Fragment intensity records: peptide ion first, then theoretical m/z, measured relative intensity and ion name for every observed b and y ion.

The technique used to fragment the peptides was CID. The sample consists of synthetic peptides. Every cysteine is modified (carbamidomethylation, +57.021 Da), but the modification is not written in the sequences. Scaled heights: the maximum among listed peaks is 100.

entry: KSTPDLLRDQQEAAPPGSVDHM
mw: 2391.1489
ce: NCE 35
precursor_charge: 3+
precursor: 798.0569
m_z: [251.110,265.134,287.117,317.182,323.137,371.663,378.219,402.144,414.235,420.189,456.269,491.227,501.213,513.783,529.262,577.812,588.245,619.777,641.841,642.346,645.266,683.806,706.362,741.320,741.881,742.319,755.430,777.400,819.370,825.926,839.372,874.452,875.912,910.409,911.531,932.455,946.479,981.446,989.968,996.013,1026.558,1038.494,1053.527,1089.018,1110.488,1122.056,1132.534,1154.616,1238.547,1282.675,1366.606,1411.718,1481.633,1482.755,1553.792,1637.734,1650.845,1863.902,1891.951,1978.929]
RelativeIntensity: [1,1,6,2,1,2,1,10,1,18,5,1,3,7,10,3,5,3,5,6,8,8,17,5,39,39,9,100,3,10,92,1,5,16,9,30,5,10,5,11,12,69,48,24,7,2,65,5,7,1,2,1,1,2,9,1,1,1,1,1]
annotation: ["y4++","b5++","y2","b3","y6++","y7++","b7++","y3","b4","y8++","b8++","y10++","y4","b9++","b5","b10++","y5","y12++","b11++","b6","y6","y13++","b12++","y14++","b13++","y7","b7","b14++","y15++","b15++","y8","b16++","y16++","y9","b8","y17++","b18++","y10","y18++","b19++","b9","y19++","b20++","y20++","y11","b21++","y21++","b10","y12","b11","y13","b12","y14","b13","b14","y15","b15","y17","b18","y18"]

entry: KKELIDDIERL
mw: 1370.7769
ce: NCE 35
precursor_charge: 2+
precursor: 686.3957
m_z: [257.197,288.203,323.182,386.240,417.246,437.237,478.277,499.324,530.330,542.798,558.301,612.408,620.848,622.348,645.357,727.435,760.384,842.462,873.468,955.546,986.552,1084.589,1115.594,1243.689]
RelativeIntensity: [7,5,1,3,7,1,1,7,41,1,4,27,28,100,43,24,44,27,37,6,39,5,57,13]
annotation: ["b2","y2","y5++","b3","y3","y7++","b8++","b4","y4","b9++","y9++","b5","b10++","y10++","y5","b6","y6","b7","y7","b8","y8","b9","y9","y10"]

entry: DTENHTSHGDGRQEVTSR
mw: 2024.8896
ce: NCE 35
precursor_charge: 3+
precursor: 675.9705
m_z: [217.082,296.158,346.124,363.199,438.238,460.167,462.267,466.749,524.263,552.773,591.310,597.226,621.303,654.272,664.819,698.274,715.343,718.301,719.368,782.822,783.872,785.306,832.356,840.893,905.415,922.365,926.396,932.491,979.386,1094.413]
RelativeIntensity: [1,1,1,1,1,1,5,100,1,5,1,4,6,2,41,3,22,1,3,4,6,3,2,9,5,1,1,1,1,20]
annotation: ["b2","y5++","b3","y3","y7++","b4","y4","y8++","y9++","y10++","y5","b5","y11++","b12++","y12++","b6","y13++","b13++","y6","b14++","y14++","b7","b15++","y15++","y16++","b8","b17++","y8","b9","b10"]

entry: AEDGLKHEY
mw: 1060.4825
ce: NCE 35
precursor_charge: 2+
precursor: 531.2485
m_z: [182.081,201.087,311.124,316.114,345.184,373.135,373.695,376.190,431.209,440.712,448.183,486.219,495.730,576.278,614.314,689.362,746.383,751.373,861.410,880.416,990.453]
RelativeIntensity: [14,15,5,12,3,1,20,9,95,100,23,20,18,13,7,9,21,9,36,13,1]
annotation: ["y1","b2","y2","b3","y5++","b4","y6++","b7++","y7++","b8++","y3","b5","y8++","y4","b6","y5","y6","b7","y7","b8","y8"]

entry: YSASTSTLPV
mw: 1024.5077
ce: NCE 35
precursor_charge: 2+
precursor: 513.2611
m_z: [215.139,251.103,322.140,328.223,409.172,429.271,597.251,617.350,698.299,704.383,775.420,811.383,862.452,908.436]
RelativeIntensity: [100,7,2,17,13,11,10,6,15,7,83,58,3,9]
annotation: ["y2","b2","b3","y3","b4","y4","b6","y6","b7","y7","y8","b8","y9","b9"]